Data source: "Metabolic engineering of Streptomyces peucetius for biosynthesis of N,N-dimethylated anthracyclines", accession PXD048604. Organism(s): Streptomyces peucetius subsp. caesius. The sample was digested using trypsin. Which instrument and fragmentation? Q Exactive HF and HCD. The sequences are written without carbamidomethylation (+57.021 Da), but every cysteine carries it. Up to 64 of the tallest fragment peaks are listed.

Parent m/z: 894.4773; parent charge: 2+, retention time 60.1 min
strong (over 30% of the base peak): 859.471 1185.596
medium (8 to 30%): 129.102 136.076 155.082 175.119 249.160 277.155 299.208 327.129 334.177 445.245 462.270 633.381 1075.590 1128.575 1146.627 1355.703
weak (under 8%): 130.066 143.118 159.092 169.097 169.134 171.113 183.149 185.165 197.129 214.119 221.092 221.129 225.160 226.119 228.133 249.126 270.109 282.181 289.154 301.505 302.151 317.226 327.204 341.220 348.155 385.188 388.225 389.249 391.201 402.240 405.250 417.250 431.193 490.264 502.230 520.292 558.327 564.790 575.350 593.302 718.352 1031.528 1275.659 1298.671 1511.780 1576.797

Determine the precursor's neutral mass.
Computed: 1786.940 Da. Method: (m/z − 1.00728) × 2.

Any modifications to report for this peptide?
The answer is no.

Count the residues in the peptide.
Its length is 17 residues.

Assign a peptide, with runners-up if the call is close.
LYGVGLGPGDPELMTLR (99%)

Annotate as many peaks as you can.
mz,ion
136.076,Imm-Y
143.118,GL-CO internal
155.082,GP internal
171.113,GL internal
175.119,y1
214.119,GVG internal
221.092,YG internal
228.133,GLG internal
249.160,a2
270.109,PGD internal
277.155,b2
327.129,GPGD internal
327.204,GVGL internal
334.177,b3
389.249,y3
462.270,a5
490.264,b5
520.292,y4
564.790,y10++
593.302,y11++
633.381,y5
859.471,y7
1031.528,y9
1128.575,y10
1185.596,y11
1298.671,y12
1355.703,y13
1511.780,y15